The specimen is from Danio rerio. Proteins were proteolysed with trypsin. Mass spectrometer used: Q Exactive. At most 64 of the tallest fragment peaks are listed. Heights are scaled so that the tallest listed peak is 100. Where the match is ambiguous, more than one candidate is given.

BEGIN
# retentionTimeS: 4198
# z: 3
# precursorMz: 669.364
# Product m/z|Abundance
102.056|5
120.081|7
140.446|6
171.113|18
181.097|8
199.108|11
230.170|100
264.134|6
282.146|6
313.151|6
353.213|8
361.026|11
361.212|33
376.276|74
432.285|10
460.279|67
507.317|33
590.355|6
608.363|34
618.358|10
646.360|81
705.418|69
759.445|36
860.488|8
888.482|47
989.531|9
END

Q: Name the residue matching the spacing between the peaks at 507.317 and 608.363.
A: The match is threonine (T): gap 101.046, residue mass 101.048.

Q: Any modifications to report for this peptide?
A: Modified: yes (a TMT 6/10/11-plex tag on the N-terminus and a TMT 6/10/11-plex tag on K13).

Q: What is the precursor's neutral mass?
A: A neutral mass of 2005.070 Da follows from (m/z − 1.00728) × 3.

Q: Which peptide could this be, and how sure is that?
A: (+229.16)-MVWIETPTNPTMK(+229.16) (secure)

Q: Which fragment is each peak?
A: 102.06 [E immonium], 171.11 [internal TP-28], 181.10 [internal TP-18], 199.11 [internal TP], 230.17 [cleaved tag], 313.15 [internal PTN], 353.21 [y4^2], 361.21 [b1], 376.28 [y1], 432.29 [a2], 460.28 [b2], 507.32 [y2], 590.36 [y3-18], 608.36 [y3], 646.36 [b3], 705.42 [y4], 759.45 [b4], 860.49 [a5], 888.48 [b5], 989.53 [b6]

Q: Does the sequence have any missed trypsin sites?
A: None present.

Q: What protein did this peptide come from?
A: Cystathionine gamma-lyase (cth, F1QPF7), residues 155 to 167.

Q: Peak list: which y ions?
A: y1, y2, y3 and y4.

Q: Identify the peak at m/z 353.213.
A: m/z 353.213 is assigned as y4^2, that is, the last 4 residues (PTMK), charge 2+.